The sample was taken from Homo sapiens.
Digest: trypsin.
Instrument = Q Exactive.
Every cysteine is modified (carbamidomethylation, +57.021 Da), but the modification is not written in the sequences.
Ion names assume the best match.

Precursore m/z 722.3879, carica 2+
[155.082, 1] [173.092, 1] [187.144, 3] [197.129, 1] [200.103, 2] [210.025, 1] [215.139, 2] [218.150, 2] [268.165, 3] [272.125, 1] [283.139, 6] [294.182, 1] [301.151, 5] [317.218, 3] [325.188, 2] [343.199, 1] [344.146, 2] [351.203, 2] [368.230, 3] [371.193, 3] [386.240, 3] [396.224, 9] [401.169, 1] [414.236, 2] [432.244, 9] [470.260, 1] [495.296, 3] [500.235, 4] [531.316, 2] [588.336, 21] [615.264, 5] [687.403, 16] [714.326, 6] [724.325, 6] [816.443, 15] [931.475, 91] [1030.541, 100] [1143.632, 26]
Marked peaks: y2 +AK = 218.15 | y3 +V = 317.22 | y4 +D = 432.24 | y5 +V = 531.32 | y6 +G = 588.34 | y7 +V = 687.40 | y8 +E = 816.44 | y9 +D = 931.48 | y10 +V = 1030.54 | y11 +L = 1143.63 | b3 +GAA = 200.10 | b4 +T = 301.15 | b5 +L = 414.24 | b4-H2O = 283.14 | b5-H2O = 396.22 | b6-H2O = 495.30 | a5 = 386.24 | int. AT-H2O = 155.08 | int. AT = 173.09 | int. TL-CO = 187.14 | int. TL-H2O = 197.13 | int. TL = 215.14 | int. GVD = 272.13 | int. VDE = 344.15 | int. VGVD = 371.19 | int. DEVG = 401.17
Peptide: GAATLVDEVGVDVAK 99%
Calculated monoisotopic mass: 1442.7617 Da; Precursor error: -0.3 ppm; Explained intensity: 90%; Bond coverage: 11 of 14; Source protein: Trifunctional enzyme subunit alpha, mitochondrial (HADHA, P40939); Protein positions: 583-597; Protein's organism: Homo sapiens; Observed mass: 1442.761 Da; Peptide ends: one end was not made by the enzyme; Order not shown by the fragments: G1-A3, A14-K15